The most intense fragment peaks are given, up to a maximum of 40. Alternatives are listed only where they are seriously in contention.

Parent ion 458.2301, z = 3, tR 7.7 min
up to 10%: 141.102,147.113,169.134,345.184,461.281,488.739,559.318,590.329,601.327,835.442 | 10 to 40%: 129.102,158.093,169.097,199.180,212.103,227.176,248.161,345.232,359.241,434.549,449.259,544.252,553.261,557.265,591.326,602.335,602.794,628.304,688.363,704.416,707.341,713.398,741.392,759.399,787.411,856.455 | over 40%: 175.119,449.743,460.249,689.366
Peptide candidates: {"APVETDEQRAEK": 0.90}
Monoisotopic mass: 1371.6630 Da
Share of listed intensity explained: 18%
Bond coverage: 5 of 11
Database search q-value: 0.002
Source protein: Tetratricopeptide TPR_2 repeat protein (Amuc_0544, B2UP12)
Organism: Akkermansia muciniphila
Precursor neutral mass: 1371.668 Da
Order not fixed by the main ion series: T5-E11
Explained peaks: 147.11: y1; 488.74: y8++; 553.26: y9++; 602.79: y10++; 434.55: y11+++; 169.10: b2; 129.10: y1-H2O; 544.25: y9-H2O++; 141.10: a2

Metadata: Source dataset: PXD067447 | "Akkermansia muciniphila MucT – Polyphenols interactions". Species of origin: Akkermansia muciniphila ATCC BAA-835. Conditions of this sample: strain: MucT (ATCC BAA-835); material: cells; medium: basal medium; treatment: vehicle control; time: 12 h. Protease: trypsin. Fragmentation: HCD; instrument: Orbitrap Exploris 480.